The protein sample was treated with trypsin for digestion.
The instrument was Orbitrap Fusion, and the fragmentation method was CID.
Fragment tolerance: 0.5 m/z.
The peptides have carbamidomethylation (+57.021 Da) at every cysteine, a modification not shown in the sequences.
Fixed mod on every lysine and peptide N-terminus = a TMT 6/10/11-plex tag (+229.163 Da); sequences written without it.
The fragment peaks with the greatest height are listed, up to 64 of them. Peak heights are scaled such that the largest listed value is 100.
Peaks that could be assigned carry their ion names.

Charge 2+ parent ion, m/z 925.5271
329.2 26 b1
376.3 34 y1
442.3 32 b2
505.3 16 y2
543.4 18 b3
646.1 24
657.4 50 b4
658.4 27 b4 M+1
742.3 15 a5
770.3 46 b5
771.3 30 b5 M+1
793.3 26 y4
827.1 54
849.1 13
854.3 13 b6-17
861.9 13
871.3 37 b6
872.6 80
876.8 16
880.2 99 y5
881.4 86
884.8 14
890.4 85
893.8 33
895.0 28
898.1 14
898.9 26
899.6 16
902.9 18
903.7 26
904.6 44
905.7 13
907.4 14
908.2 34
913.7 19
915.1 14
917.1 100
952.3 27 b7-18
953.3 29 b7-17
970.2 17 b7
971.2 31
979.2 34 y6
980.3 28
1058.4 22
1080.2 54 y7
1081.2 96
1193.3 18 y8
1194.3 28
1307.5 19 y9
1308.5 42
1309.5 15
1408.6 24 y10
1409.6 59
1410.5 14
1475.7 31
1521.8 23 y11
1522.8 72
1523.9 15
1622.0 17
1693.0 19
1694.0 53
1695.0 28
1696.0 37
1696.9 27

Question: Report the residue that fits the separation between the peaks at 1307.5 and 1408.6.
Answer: A difference of 101.1 is observed; it matches threonine (T), residue mass 101.0.

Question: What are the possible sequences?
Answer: VLTNITVSCQEK [0.99]

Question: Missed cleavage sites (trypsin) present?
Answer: No missed cleavages.

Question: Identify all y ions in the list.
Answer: y1, y2, y4, y5, y6, y7, y8, y9, y10 and y11.